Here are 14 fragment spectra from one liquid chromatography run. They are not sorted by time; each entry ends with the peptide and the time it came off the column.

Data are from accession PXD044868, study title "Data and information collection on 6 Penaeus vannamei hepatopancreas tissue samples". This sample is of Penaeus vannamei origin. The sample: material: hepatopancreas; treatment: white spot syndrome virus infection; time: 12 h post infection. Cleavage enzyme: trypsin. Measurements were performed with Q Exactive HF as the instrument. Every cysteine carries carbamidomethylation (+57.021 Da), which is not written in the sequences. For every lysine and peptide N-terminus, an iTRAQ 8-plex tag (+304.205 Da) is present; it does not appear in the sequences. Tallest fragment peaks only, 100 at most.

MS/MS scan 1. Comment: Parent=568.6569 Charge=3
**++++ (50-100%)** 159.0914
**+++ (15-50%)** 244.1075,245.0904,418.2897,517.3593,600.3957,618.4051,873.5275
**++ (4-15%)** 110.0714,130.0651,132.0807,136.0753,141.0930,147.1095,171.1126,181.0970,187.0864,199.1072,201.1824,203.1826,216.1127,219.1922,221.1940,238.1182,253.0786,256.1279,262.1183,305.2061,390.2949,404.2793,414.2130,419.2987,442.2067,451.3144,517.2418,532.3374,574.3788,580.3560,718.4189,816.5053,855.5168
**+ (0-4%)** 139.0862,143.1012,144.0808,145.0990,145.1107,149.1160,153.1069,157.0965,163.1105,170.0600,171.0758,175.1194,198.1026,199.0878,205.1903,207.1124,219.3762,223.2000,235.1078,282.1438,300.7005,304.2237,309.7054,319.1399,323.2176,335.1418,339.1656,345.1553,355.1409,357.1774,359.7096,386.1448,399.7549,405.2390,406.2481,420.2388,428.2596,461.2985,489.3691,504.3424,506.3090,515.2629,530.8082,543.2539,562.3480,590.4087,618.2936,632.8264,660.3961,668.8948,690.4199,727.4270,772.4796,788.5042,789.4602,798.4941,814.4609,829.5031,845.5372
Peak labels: y1 +K 451.3144 | y2 +E 580.3560 | y3 +F 727.4270 | y4 +S 814.4609 | b1 +V 404.2793 | b2 +G 461.2985 | b3 +A 532.3374 | b4 +W 718.4189 | b5 +A 789.4602 | y2-H2O 562.3480 | a3 504.3424 | a4 690.4199 | Imm-W 159.0914
Suggested sequence: VGAWATSFEK (99%)
Retention time: 45.9 min

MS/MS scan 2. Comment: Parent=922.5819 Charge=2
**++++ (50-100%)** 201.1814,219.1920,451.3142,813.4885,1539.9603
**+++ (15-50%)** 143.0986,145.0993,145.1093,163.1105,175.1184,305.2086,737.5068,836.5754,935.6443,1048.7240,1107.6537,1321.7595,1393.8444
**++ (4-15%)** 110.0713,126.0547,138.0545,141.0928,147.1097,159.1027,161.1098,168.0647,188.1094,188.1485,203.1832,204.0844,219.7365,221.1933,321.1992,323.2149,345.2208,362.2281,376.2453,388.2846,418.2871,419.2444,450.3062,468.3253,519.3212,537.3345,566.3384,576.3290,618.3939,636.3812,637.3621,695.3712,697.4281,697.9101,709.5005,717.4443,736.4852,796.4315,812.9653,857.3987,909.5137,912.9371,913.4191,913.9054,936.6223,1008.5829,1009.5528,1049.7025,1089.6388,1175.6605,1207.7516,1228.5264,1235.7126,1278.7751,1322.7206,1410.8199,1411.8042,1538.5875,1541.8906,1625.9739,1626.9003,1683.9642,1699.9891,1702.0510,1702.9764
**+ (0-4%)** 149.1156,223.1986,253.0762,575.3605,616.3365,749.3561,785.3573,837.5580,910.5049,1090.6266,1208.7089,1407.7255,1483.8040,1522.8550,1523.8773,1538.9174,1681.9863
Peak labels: y1 +K 451.3142 | y2 +D 566.3384 | y4 +TE 796.4315 | y5 +I 909.5137 | y6 +V 1008.5829 | y7 +V 1107.6537 | b1 +K 737.5068 | b2 +V 836.5754 | b3 +V 935.6443 | b4 +I 1048.7240 | b7 +TED 1393.8444 | b7++ 697.4281 | y7-H2O 1089.6388 | y7-NH3 1090.6266 | intact tag 305.2086
Suggested sequence: KVVITEDK (99%)
Retention time: 27.4 min

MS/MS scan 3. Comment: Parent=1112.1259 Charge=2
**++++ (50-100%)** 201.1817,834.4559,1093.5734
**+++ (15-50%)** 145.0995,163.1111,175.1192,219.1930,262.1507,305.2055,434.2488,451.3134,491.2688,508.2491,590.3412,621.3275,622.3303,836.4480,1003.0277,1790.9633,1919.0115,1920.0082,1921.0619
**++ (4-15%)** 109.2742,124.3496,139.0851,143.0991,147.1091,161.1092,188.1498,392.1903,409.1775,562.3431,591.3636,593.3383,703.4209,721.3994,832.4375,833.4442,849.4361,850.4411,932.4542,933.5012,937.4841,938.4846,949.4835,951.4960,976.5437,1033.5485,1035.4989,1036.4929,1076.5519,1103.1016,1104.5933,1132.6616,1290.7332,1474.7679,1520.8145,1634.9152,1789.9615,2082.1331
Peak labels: y1 +K 451.3134 | y6 976.5437 | y7 +R 1132.6616 | y9 +SA 1290.7332 | y11 +TE 1520.8145 | y14 +GVI 1789.9615 | b1 +E 434.2488 | b2 +G 491.2688 | b3 +V 590.3412 | b4 +I 703.4209 | b6 +TE 933.5012 | y8-H2O++ 593.3383 | a3 562.3431 | prec-H2O++ 1103.1016 | y14 isotope 1790.9633
Suggested sequence: EGVITESARPEGLEK (99%)
Retention time: 33.1 min

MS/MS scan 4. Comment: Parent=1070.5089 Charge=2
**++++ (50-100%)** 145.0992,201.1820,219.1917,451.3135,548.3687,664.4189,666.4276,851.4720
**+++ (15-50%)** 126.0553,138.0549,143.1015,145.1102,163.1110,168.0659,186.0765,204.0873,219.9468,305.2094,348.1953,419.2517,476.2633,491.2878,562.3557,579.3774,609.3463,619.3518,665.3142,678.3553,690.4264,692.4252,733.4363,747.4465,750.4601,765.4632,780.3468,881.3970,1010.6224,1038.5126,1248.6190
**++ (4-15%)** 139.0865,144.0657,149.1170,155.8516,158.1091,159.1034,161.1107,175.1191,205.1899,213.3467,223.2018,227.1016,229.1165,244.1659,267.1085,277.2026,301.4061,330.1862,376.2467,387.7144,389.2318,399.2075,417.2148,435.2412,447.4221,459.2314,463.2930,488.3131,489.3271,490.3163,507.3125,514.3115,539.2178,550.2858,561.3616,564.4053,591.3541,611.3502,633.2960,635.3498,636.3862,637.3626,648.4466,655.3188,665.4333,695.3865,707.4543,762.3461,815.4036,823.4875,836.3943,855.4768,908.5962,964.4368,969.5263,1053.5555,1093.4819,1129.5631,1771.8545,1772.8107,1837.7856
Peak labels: y1 +K 451.3135 | y2 +P 548.3687 | y4 +GS 692.4252 | y5 +Y 855.4768 | b1 +N 419.2517 | b2 +M 550.2858 | b3 +D 665.3142 | b4 +D 780.3468 | b5 +T 881.3970 | b4-H2O 762.3461 | intact tag 305.2094
Suggested sequence: NMDDTM[Oxidation]EQYGSPK (99%)
Retention time: 25.6 min

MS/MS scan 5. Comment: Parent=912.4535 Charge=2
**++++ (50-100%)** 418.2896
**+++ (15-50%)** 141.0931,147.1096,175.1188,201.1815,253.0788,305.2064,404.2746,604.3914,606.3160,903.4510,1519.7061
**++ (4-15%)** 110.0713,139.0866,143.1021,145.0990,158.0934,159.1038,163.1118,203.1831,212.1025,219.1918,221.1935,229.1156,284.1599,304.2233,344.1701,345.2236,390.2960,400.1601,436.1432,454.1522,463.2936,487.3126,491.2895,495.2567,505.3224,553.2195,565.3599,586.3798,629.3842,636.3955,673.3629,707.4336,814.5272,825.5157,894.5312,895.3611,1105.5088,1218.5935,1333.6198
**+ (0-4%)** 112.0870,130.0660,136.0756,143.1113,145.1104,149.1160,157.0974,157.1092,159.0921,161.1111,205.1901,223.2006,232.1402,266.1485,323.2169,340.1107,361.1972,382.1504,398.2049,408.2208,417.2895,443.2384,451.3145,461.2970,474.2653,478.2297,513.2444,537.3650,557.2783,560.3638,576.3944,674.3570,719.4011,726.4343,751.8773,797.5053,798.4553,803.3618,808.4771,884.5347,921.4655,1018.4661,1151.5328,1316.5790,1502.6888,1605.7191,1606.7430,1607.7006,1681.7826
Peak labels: y1 +R 175.1188 | y2 +G 232.1402 | y3 +L 345.2236 | y4 +E 474.2653 | y6 +AQ 673.3629 | y8 +TE 903.4510 | y10 +SD 1105.5088 | y11 +L 1218.5935 | y12 +D 1333.6198 | b1 +W 491.2895 | b2 +D 606.3160 | b3 +L 719.4011 | b5 +SD 921.4655 | y1-H2O 157.1092 | y1-NH3 158.0934 | a1 463.2936 | Imm-R-NH3 112.0870 | Imm-W 159.0921
Suggested sequence: WDLSDTEAQELGR (99%)
Retention time: 42.8 min

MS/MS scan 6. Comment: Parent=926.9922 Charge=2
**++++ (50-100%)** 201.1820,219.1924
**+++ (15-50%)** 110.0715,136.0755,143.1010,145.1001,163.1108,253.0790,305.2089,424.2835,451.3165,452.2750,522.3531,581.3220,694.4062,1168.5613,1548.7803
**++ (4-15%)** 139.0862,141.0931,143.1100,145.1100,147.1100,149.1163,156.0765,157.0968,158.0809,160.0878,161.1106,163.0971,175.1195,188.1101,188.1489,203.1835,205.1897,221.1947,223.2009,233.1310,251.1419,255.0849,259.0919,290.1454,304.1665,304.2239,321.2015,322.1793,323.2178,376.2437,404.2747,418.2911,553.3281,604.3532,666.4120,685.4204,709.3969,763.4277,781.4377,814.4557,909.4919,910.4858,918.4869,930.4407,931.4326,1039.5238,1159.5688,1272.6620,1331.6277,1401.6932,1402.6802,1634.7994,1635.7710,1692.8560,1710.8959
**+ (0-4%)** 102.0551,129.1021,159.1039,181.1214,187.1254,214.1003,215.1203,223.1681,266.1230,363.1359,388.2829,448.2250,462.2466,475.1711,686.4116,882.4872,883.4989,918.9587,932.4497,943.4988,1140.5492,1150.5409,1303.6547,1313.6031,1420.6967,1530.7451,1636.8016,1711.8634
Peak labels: y1 +K 451.3165 | y2 +A 522.3531 | y3 +Y 685.4204 | y4 +E 814.4557 | y5 +E 943.4988 | y7 +SE 1159.5688 | y8 +L 1272.6620 | y9 +E 1401.6932 | b1 +F 452.2750 | b2 +E 581.3220 | b3 +L 694.4062 | b4 +S 781.4377 | b5 +E 910.4858 | b6 +E 1039.5238 | b7 +E 1168.5613 | b8 +Y 1331.6277 | b9 +A 1402.6802 | b4-H2O 763.4277 | b7-H2O 1150.5409 | b8-H2O 1313.6031 | a1 424.2835 | a2 553.3281 | a3 666.4120 | a5 882.4872 | prec-NH3++ 918.4869 | Imm-E 102.0551 | Imm-Y 136.0755
Suggested sequence: FELSEEEYAK (99%)
Retention time: 39.1 min

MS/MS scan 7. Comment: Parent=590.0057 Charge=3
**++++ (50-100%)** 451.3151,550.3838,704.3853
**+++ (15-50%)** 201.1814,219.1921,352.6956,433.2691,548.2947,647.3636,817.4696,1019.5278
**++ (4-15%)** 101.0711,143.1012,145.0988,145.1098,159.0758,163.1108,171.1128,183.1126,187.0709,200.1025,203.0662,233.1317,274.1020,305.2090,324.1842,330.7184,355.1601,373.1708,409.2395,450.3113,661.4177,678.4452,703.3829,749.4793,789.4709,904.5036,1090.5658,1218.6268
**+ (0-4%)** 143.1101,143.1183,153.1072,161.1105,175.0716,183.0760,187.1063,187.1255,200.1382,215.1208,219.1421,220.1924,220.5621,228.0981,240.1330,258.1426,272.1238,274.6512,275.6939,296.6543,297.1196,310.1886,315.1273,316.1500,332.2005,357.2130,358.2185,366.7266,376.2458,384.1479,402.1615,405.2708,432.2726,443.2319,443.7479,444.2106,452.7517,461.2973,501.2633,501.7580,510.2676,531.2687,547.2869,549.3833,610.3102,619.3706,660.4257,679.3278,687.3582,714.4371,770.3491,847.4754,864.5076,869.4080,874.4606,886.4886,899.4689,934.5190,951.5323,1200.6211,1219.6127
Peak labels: y1 +K 451.3151 | y2 +V 550.3838 | y2++ 275.6939 | y3 +Q 678.4452 | y4 +A 749.4793 | y5 +D 864.5076 | y6 +S 951.5323 | b1 +Q 433.2691 | b2 +D 548.2947 | b3 +V 647.3636 | b4 +G 704.3853 | b5 +L 817.4696 | b6 +S 904.5036 | b7 +D 1019.5278 | b8 +A 1090.5658 | b9 +Q 1218.6268 | y3-NH3 661.4177 | y4-NH3++ 366.7266 | y5-NH3 847.4754 | y6-NH3 934.5190 | b2-NH3 531.2687 | b4-NH3 687.3582 | b6-H2O 886.4886 | b9-H2O 1200.6211 | a1 405.2708 | a3 619.3706 | a5 789.4709 | int(GL-CO) 143.1183 | int(DA-CO) 159.0758 | int(GL) 171.1128 | int(SD-CO) 175.0716 | int(DA) 187.0709 | int(AQ) 200.1025 | int(SD) 203.0662 | int(GLS-H2O) 240.1330 | int(GLS) 258.1426 | int(DVG) 272.1238 | int(SDA) 274.1020 | int(DAQ) 315.1273 | int(LSD) 316.1500 | int(VGLS) 357.2130 | int(GLSD) 373.1708 | int(SDAQ) 402.1615 | Imm-Q 101.0711 | intact tag 305.2090
Suggested sequence: QDVGLSDAQVK (99%)
Retention time: 30.0 min

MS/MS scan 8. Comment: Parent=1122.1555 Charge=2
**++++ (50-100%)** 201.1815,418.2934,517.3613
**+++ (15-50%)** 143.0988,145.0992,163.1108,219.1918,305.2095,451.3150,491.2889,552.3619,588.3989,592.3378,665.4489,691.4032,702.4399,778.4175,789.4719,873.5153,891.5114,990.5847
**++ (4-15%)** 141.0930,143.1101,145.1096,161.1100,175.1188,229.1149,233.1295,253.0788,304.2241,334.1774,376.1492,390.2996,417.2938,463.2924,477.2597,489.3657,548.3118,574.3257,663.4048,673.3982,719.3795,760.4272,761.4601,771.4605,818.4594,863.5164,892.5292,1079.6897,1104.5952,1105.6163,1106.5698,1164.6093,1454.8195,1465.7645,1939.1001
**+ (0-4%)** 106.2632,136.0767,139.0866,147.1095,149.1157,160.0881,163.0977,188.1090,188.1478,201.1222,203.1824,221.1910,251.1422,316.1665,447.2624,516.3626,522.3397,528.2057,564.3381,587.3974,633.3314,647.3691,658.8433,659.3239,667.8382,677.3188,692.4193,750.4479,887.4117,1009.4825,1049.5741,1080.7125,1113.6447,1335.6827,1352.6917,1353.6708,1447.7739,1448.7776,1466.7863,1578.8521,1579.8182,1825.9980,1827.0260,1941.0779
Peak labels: y1 +K 451.3150 | y2 +T 552.3619 | y3 +I 665.4489 | y7 1079.6897 | y10 +PYD 1454.8195 | y14 1825.9980 | b1 +L 418.2934 | b2 +V 517.3613 | b3 +A 588.3989 | b4 +N 702.4399 | b5 +S 789.4719 | b7 +PY 1049.5741 | b8 +D 1164.6093 | b10 +TS 1352.6917 | b11 +L 1465.7645 | b12 +I 1578.8521 | b5-H2O 771.4605 | b11-H2O 1447.7739 | a1 390.2996 | a2 489.3657 | prec-NH3++ 1113.6447 | int(PYD) 376.1492 | Imm-Y 136.0767 | intact tag 305.2095 | b11-H2O isotope 1448.7776
Suggested sequence: LVANSPYDTSLIITK (99%)
Retention time: 47.7 min

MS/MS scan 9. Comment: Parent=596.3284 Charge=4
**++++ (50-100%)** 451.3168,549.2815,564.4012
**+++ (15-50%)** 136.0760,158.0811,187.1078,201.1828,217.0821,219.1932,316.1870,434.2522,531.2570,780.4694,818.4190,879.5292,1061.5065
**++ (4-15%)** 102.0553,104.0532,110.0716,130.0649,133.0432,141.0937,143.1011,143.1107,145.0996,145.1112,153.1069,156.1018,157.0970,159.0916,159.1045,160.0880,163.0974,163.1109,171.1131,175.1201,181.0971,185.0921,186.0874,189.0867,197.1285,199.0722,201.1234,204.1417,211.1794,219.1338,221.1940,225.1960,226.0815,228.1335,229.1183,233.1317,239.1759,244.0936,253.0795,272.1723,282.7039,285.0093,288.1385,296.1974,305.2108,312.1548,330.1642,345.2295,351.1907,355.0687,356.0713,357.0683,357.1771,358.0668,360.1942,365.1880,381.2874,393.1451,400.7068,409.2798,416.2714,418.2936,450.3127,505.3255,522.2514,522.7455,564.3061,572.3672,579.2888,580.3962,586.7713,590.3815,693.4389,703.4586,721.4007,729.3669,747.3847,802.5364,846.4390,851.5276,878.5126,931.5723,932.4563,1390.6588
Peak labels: y1 +K 451.3168 | y2 +L 564.4012 | y2++ 282.7039 | y3 +E 693.4389 | y4 +S 780.4694 | y5 +V 879.5292 | b1 +E 434.2522 | b2 +D 549.2815 | b4 +PT 747.3847 | b5 +A 818.4190 | b6 +N 932.4563 | b7 +E 1061.5065 | b10 +ITD 1390.6588 | b4-H2O 729.3669 | int(ITD-H2O) 312.1548 | int(ITD) 330.1642 | int(NEI) 357.1771 | Imm-E 102.0553 | intact tag 305.2108
Suggested sequence: EDPTANEITDIVSELK (99%)
Retention time: 54.9 min

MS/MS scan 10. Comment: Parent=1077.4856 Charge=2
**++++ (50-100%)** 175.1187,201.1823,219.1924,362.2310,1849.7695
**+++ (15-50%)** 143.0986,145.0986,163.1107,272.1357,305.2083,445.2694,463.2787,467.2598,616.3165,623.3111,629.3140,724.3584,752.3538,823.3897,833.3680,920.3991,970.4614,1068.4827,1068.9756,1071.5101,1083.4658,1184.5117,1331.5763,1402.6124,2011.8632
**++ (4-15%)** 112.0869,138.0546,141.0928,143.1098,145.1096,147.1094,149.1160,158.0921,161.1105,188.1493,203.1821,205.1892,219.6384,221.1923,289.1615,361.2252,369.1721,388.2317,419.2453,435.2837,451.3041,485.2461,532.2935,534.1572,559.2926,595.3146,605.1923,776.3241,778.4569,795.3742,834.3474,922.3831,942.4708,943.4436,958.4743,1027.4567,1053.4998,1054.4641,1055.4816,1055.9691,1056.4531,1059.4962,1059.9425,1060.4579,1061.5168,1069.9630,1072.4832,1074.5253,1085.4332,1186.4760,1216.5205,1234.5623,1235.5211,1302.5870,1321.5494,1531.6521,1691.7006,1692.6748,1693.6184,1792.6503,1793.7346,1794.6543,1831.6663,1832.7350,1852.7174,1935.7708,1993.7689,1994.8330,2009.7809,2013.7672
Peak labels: y1 +R 175.1187 | y2 +N 289.1615 | y3 +V 388.2317 | y5 +GN 559.2926 | y6 +G 616.3165 | y8 +GC 833.3680 | y9 +S 920.3991 | y10 +Y 1083.4658 | y11 +T 1184.5117 | y12 +F 1331.5763 | y13 +A 1402.6124 | y14 +E 1531.6521 | y15 +C 1691.7006 | b1 +G 362.2310 | b2 +T 463.2787 | b3 +C 623.3111 | b4 +E 752.3538 | b5 +A 823.3897 | b6 +F 970.4614 | b7 +T 1071.5101 | b8 +Y 1234.5623 | y1-NH3 158.0921 | y2-NH3 272.1357 | y4-NH3 485.2461 | b2-H2O 445.2694 | b7-H2O 1053.4998 | a2 435.2837 | a3 595.3146 | a4 724.3584 | a6 942.4708 | prec-H2O++ 1068.4827 | prec-NH3++ 1068.9756 | Imm-R-NH3 112.0869
Suggested sequence: GTCEAFTYSGCGGNVNR (99%)
Retention time: 30.1 min

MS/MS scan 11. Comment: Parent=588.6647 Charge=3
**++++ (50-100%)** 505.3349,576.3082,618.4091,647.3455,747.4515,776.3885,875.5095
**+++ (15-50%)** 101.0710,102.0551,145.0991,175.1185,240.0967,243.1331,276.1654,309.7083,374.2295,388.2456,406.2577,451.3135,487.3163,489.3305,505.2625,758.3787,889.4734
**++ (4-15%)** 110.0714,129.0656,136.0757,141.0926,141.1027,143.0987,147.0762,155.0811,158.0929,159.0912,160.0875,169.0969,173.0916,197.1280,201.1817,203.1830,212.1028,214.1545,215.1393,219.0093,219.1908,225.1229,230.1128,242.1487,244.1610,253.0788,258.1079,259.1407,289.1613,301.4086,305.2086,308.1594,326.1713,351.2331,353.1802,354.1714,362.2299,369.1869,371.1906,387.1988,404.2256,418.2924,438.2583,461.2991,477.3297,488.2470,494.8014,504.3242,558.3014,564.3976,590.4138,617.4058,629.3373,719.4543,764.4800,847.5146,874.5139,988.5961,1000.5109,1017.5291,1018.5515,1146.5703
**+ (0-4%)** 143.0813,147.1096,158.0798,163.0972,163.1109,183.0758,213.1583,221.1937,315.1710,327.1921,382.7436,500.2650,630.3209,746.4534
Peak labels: y1 +R 175.1185 | y2 +T 276.1654 | y3 +Q 404.2256 | y5 +AT 576.3082 | y6 +A 647.3455 | y7 +E 776.3885 | y8 +L 889.4734 | y9 +Q 1017.5291 | y10 +E 1146.5703 | b1 +T 406.2577 | b3 +VL 618.4091 | b4 +E 747.4515 | b5 +Q 875.5095 | b6 +L 988.5961 | y1-NH3 158.0929 | y2-NH3 259.1407 | y3-NH3 387.1988 | y4-NH3 488.2470 | y5-H2O 558.3014 | y6-H2O 629.3373 | y6-H2O++ 315.1710 | y7-H2O 758.3787 | y9-NH3 1000.5109 | y9-H2O++ 500.2650 | b2-H2O 487.3163 | a2 477.3297 | a3 590.4138 | a4 719.4543 | a5 847.5146 | int(AA) 143.0813 | int(AT-H2O) 155.0811 | int(AT) 173.0916 | int(TQ-H2O) 212.1028 | int(VL) 213.1583 | int(QL-CO) 214.1545 | int(LE-CO) 215.1393 | int(LE-H2O) 225.1229 | int(TQ) 230.1128 | int(EQ-H2O) 240.0967 | int(QL) 242.1487 | int(LE) 243.1331 | int(EQ) 258.1079 | int(LEQ-H2O) 353.1802 | int(LEQ) 371.1906 | Imm-Q 101.0710 | Imm-E 102.0551
Suggested sequence: TVLEQLEAATQTR (99%)
Retention time: 51.4 min

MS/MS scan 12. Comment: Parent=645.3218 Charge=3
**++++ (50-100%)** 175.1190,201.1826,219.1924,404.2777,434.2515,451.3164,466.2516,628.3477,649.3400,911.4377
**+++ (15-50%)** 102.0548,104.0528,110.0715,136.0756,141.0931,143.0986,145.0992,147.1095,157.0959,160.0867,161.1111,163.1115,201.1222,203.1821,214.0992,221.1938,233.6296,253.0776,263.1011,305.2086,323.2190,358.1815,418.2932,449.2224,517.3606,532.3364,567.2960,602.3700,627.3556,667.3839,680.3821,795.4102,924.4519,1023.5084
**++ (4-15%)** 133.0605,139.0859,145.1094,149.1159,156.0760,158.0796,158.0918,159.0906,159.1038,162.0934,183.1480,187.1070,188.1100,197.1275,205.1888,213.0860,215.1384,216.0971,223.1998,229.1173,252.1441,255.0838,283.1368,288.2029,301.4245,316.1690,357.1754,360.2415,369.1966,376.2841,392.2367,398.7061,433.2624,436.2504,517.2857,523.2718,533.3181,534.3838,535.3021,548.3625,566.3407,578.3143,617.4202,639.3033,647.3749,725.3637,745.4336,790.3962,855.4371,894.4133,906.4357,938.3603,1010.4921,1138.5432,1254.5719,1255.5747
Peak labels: y1 +R 175.1190 | y3 +GH 369.1966 | y4 +P 466.2516 | y4++ 233.6296 | y5 +T 567.2960 | y6 +L 680.3821 | y7 +D 795.4102 | y8 +E 924.4519 | y9 +V 1023.5084 | y10 +D 1138.5432 | b1 +E 434.2515 | b2 +T 535.3021 | b3 +N 649.3400 | b5 +FD 911.4377 | b6 +V 1010.4921 | b8 +ED 1254.5719 | y1-NH3 158.0918 | y4-NH3 449.2224 | y8-H2O 906.4357 | b2-H2O 517.2857 | b5-NH3 894.4133 | Imm-E 102.0548 | Imm-H 110.0715 | intact tag 305.2086 | b8 isotope 1255.5747
Suggested sequence: ETNFDVEDLTPGHR (99%)
Retention time: 38.4 min

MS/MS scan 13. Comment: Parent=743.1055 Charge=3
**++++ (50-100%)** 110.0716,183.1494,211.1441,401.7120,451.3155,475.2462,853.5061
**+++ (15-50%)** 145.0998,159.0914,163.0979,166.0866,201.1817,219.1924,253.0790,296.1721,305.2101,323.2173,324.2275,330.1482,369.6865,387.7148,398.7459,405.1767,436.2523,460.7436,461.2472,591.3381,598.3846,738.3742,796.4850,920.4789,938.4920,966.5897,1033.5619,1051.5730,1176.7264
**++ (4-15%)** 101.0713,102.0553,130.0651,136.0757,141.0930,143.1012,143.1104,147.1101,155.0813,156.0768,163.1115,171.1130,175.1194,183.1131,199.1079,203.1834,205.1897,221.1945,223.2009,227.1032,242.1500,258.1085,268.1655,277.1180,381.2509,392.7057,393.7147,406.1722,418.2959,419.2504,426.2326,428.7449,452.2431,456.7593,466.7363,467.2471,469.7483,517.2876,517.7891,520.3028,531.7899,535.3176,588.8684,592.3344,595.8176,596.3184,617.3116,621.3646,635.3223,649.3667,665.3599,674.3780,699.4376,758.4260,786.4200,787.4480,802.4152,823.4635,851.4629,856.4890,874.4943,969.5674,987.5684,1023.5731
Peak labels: y1 +K 451.3155 | y2 +F 598.3846 | y3 +T 699.4376 | y4 +P 796.4850 | y4++ 398.7459 | y5 +G 853.5061 | y6 +L 966.5897 | y8 +PL 1176.7264 | y8++ 588.8684 | b1 +N 419.2504 | b2 +T 520.3028 | b3 +A 591.3381 | b4 +M[Oxidation] 738.3742 | b5 +I 851.4629 | b6 +S 938.4920 | b7 +I 1051.5730 | b4-CH4SO 674.3780 | b6-CH4SO 874.4943 | b6-H2O 920.4789 | b7-CH4SO 987.5684 | b7-H2O 1033.5619 | a5 823.4635 | a7 1023.5731 | int(LGP) 268.1655 | int(IPL) 324.2275 | int(PLLG) 381.2509 | intact tag 305.2101
Suggested sequence: NTAM[Oxidation]ISIPLLGPTFK (99%)
Retention time: 53.6 min

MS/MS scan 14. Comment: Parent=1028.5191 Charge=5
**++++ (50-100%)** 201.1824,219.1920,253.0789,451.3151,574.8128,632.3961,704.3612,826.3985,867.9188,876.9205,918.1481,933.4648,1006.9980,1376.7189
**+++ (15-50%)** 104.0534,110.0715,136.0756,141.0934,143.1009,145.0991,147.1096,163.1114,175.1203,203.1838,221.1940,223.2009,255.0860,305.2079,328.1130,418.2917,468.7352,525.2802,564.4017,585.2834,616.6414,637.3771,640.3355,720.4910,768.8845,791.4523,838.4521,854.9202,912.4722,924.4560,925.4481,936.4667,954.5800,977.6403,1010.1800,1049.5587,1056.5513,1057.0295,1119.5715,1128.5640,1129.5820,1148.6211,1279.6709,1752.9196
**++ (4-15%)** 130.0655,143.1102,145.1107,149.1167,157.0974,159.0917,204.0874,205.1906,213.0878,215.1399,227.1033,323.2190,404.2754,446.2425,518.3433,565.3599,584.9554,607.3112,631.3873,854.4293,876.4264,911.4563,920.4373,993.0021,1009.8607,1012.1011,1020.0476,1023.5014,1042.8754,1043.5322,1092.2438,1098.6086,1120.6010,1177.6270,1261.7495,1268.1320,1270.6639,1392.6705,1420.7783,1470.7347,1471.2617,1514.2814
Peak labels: y1 +K 451.3151 | y2 +I 564.4017 | y4 +GV 720.4910 | y7 +GSI 977.6403 | y9 +HF 1261.7495 | y9++ 631.3873 | y12++ +VKD 954.5800 | y13++ +D 1012.1011 | y16++ +SED 1177.6270 | y18++ +DA 1270.6639 | y20++ +PD 1376.7189 | y20+++ 918.1481 | y22++ +GM 1470.7347 | y23++ +S 1514.2814 | y23+++ 1009.8607 | y24+++ +V 1042.8754 | y26+++ +IF 1129.5820 | b6 936.4667 | b6++ 468.7352 | b7 +L 1049.5587 | b7++ 525.2802 | b8 +V 1148.6211 | b8++ 574.8128 | b9 +M 1279.6709 | b9++ 640.3355 | b10++ +Q 704.3612 | b11++ +E 768.8845 | b12++ +D 826.3985 | b13++ +T 876.9205 | b14++ +I 933.4648 | b15++ +F 1006.9980 | b16++ +V 1056.5513 | b18++ +SG 1128.5640 | b13-H2O++ 867.9188 | b14-H2O++ 924.4560 | b18-H2O++ 1119.5715 | int(GV) 157.0974 | int(PD) 213.0878 | int(TI) 215.1399 | int(PDD) 328.1130 | Imm-M 104.0534 | Imm-H 110.0715
Suggested sequence: SRGESDLVMQEDTIFVSGMPDDASEDDVKDHFGSIGVIK (99%)
Retention time: 50.7 min